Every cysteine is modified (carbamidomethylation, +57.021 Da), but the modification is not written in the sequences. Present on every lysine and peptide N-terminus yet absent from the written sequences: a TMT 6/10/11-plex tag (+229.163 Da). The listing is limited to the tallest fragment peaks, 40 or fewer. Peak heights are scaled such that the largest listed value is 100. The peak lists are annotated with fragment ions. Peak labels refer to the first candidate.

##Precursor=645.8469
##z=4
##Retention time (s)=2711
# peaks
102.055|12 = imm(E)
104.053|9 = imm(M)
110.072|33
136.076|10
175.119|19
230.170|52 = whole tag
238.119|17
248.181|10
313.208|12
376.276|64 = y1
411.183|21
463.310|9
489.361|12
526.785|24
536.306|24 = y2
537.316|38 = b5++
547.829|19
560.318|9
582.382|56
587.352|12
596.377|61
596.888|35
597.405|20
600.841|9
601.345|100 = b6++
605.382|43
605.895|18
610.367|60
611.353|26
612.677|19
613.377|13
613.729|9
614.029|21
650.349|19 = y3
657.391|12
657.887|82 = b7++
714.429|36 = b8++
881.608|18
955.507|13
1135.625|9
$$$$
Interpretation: KLEEDQIIMEDQNCK
How sure: confident
Precursor mass error: +1.6 ppm
Share of listed intensity explained: 40%
Cleavages seen: 7 of 14
Protein: Myosin-9 (Myh9, Q8VDD5)
Taxon: Mus musculus
Residues whose order the peaks leave open: K1-D5, M9-Q12

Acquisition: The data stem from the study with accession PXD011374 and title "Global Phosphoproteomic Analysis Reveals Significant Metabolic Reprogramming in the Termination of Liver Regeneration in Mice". Species sampled: Mus musculus. The study maps protein phosphorylation in mouse liver at day 5 after partial hepatectomy, the termination phase of liver regeneration. It compares this with control liver. Samples were TMT-labelled and pooled, fractionated by high-pH reverse-phase chromatography, and phosphopeptides were enriched before LC-MS/MS. The sample: material: liver; extract: phosphopeptides (IMAC enrichment). Protease for the digest: trypsin. Instrument and fragmentation method: Q Exactive Plus, HCD.